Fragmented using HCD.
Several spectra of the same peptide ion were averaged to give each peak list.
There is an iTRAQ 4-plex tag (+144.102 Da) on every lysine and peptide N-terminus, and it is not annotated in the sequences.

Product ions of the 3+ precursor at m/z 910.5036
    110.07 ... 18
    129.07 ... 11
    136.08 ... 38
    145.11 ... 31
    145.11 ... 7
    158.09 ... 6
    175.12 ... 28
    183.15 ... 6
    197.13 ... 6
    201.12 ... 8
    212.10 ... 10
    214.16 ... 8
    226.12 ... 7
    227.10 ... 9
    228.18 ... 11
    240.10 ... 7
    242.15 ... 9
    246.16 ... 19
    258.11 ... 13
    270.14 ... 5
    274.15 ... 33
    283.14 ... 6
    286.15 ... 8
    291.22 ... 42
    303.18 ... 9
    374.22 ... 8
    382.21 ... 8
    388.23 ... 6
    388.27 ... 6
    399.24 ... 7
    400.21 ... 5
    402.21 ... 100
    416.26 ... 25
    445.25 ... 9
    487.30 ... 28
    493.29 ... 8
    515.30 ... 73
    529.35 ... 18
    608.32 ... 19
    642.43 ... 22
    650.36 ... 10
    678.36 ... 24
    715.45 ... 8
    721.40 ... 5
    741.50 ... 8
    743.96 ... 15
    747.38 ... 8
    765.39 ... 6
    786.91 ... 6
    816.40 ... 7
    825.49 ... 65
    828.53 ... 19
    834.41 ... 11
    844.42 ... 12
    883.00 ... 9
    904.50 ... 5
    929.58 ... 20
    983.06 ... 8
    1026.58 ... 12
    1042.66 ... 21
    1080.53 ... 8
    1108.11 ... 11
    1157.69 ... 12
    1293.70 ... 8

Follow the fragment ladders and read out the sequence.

Neutral precursor mass: 2728.489 Da, from m/z 910.5036 at charge 3+.

Here is the y series, read from the C-terminus and starting from water plus a proton (19.018):
y1 175.12: +156.10 = R
y2 303.18: +128.06 = Q
y3 416.26: +113.08 = L/I
y4 529.35: +113.09 = L/I
y5 642.43: +113.08 = L/I
y6 741.50: +99.07 = V
y7 828.53: +87.03 = S
y8 929.58: +101.05 = T
y9 1042.66: +113.08 = L/I
y10 1157.69: +115.03 = D
Step from the final y ion to the whole peptide (MH+): 1571.81 = an unread stretch

b ions: N-terminus first, starting mass one proton (1.007):
b1 274.15: +273.14 = E with the terminal +144.10
b2 402.21: +128.06 = Q
b3 515.30: +113.09 = L/I
b4 678.36: +163.06 = Y
b5 765.39: +87.03 = S
b? 1080.53: +315.14 = a mass that would fit E + W

Between the cleavages of b 1080.53 and y 1157.69, by the precursor mass: 492.28 = an unread stretch

These singly charged ions give only part of the sequence: EQLYS{315.14}{492.28}DLTSVLLLQR. Mass does not tell L from I, so L stands for either.

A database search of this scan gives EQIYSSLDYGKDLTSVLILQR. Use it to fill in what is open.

315.14: SLD, 315.143 by calculation
492.28: YGK[iTRAQ4plex], 492.282 by calculation
Its calculated mass is 2728.489 Da, and the precursor gives 2728.489.

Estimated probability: 0.99
Assignments: 175.12 y1, 303.18 y2, 416.26 y3, 529.35 y4, 642.43 y5, 741.50 y6, 828.53 y7, 929.58 y8, 1042.66 y9, 1157.69 y10, 715.45 y11(2+), 743.96 y12(2+), 825.49 y13(2+), 883.00 y14(2+), 983.06 y16(2+), 1026.58 y17(2+), 1108.11 y18(2+), 274.15 b1, 402.21 b2, 515.30 b3, 678.36 b4, 765.39 b5, 1080.53 b8, 786.91 b11(2+), 844.42 b12(2+), 158.09 y1-NH3, 286.15 y2-NH3, 399.24 y3-NH3, 747.38 b5-H2O, 834.41 b6-H2O, 246.16 a1, 374.22 a2, 487.30 a3, 650.36 a4, 904.50 p-H2O(3+), 201.12 internal SL, 214.16 internal QI-CO, 242.15 internal QI, 388.23 internal KD, 445.25 internal GKD, 493.29 internal YGK, 608.32 internal DYGK, 136.08 imm Y, 145.11 tag ion